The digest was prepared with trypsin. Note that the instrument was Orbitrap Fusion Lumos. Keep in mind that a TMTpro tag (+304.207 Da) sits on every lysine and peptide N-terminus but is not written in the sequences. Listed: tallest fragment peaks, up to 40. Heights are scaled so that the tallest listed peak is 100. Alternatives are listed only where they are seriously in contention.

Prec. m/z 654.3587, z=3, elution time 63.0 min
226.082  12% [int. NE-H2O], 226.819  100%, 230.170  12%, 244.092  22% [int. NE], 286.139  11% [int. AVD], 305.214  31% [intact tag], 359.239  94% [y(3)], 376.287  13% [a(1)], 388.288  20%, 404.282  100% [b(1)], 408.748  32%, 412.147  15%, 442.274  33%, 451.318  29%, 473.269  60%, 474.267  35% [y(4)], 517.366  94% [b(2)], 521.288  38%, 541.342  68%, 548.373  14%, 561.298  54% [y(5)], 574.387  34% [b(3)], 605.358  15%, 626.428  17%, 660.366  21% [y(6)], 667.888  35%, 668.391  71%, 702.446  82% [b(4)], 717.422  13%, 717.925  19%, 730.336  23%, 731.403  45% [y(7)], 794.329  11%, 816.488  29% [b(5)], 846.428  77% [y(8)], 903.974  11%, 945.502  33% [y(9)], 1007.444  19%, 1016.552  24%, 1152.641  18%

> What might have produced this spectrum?
VIGQNEAVDAVSN[Deamidated]AIR (0.99)

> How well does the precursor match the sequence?
We calculate m/z 654.3589, so the error is -0.4 ppm.

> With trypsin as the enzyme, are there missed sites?
Zero.

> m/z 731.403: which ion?
m/z 731.403 is labelled y(7), which refers to the last 7 residues (AVSNAIR), charge 1+.

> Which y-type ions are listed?
y3, y4, y5, y6, y7, y8 and y9.